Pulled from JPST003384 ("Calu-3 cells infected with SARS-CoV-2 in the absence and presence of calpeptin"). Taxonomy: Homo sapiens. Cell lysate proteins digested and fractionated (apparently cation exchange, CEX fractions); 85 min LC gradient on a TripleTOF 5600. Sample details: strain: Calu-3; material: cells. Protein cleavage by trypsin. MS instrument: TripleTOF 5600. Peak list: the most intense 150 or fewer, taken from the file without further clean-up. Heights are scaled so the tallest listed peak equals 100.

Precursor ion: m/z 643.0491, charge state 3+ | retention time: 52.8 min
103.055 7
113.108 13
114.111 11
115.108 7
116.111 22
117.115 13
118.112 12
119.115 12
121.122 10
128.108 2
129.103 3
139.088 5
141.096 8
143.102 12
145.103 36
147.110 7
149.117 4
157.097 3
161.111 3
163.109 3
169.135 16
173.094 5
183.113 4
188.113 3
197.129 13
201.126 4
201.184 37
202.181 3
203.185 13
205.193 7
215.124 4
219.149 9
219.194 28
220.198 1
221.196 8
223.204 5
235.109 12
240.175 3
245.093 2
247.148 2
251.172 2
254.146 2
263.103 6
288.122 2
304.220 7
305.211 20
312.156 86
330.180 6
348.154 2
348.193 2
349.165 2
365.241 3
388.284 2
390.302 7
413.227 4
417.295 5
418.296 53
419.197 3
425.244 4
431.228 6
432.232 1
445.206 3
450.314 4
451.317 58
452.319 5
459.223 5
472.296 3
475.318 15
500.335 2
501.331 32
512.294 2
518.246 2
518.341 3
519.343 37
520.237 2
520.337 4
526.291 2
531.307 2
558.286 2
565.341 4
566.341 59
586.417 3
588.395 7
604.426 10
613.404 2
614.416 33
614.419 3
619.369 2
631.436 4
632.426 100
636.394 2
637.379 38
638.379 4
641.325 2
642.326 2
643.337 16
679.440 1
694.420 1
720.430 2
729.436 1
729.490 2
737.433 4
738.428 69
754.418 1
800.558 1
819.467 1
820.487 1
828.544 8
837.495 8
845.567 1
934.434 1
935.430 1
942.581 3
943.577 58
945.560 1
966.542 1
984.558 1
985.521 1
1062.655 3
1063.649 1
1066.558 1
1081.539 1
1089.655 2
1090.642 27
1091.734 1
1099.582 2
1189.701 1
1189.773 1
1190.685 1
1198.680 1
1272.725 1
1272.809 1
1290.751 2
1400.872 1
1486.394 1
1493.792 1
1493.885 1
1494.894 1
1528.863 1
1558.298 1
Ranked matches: {"(+304.21)-ITLPVDFVTADK(+304.21)": 0.99}
PTMs: an iTRAQ 8-plex tag on the N-terminus and an iTRAQ 8-plex tag on K12 | Calculated monoisotopic mass: 1926.1287 Da | Precursor error: -1.7 ppm | Explained intensity: 66% | Bond coverage: 10 of 11 | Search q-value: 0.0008 | Organism: Homo sapiens | Residues the ladder does not order: P4-V5
Peak identities: 113.108 is reporter ion; 114.111 is reporter ion; 115.108 is reporter ion; 116.111 is reporter ion; 117.115 is reporter ion; 118.112 is reporter ion; 119.115 is reporter ion; 121.122 is reporter ion; 197.129 is int. PV; 235.109 is int. DF-CO; 263.103 is int. DF; 305.211 is tag ion; 312.156 is int. PVD; 330.180 is int. FVT-H2O; 348.193 is int. FVT; 390.302 is a1; 418.296 is b1; 451.317 is y1; 452.319 is y1 iso1; 459.223 is int. PVDF; 501.331 is b2-H2O; 519.343 is b2; 558.286 is int. PVDFV; 566.341 is y2; 604.426 is a3; 614.419 is b3-H2O; 619.369 is y3-H2O; 632.426 is b3; 637.379 is y3; 638.379 is y3 iso1; 738.428 is y4; 800.558 is a5; 828.544 is b5; 837.495 is y5; 943.577 is b6; 984.558 is y6; 1090.642 is b7; 1099.582 is y7; 1189.701 is b8; 1290.751 is b9